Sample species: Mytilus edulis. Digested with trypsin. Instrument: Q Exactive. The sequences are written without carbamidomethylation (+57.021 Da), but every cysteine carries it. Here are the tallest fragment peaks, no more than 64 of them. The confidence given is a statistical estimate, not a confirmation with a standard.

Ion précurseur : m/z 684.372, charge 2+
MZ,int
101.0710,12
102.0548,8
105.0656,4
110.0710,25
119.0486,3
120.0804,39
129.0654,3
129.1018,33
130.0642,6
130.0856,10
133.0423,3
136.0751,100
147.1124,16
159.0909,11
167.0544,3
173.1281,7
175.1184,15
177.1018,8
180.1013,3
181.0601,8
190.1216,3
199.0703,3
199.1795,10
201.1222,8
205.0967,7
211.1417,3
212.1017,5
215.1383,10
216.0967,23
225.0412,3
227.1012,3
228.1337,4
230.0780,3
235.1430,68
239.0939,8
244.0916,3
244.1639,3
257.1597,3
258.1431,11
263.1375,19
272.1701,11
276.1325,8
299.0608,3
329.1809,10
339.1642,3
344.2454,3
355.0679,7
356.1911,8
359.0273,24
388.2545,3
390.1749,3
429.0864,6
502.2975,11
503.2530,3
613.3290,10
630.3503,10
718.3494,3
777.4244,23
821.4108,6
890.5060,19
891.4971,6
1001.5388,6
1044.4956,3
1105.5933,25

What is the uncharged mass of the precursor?
1366.729 Da, obtained as 2 × (m/z − 1.00728).

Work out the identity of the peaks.
101.0710 immonium Q; 120.0804 immonium F; 129.1018 y1-H2O; 130.0856 y1-NH3; 136.0751 immonium Y; 147.1124 y1; 216.0967 internal SQ; 228.1337 internal NL; 235.1430 a2; 257.1597 y2-H2O; 258.1431 y2-NH3; 263.1375 b2; 276.1325 internal FQ; 329.1809 internal SQL; 356.1911 internal QNL; 388.2545 y3; 390.1749 internal FQN; 502.2975 y4; 613.3290 y5-NH3; 630.3503 y5; 777.4244 y6; 890.5060 y7; 1001.5388 y8-NH3; 1105.5933 y9

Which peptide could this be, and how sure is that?
YVSQLFQNLQK
How sure: firm, 99%

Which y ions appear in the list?
y1, y3, y4, y5, y6, y7 and y9.

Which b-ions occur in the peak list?
b2.

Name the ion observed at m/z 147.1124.
Assignment for m/z 147.1124: y1, i.e. the last residue (K), charge 1+.

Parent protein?
PARS (MEDL_39999, A0A8S3TCW0), residues 28 to 38.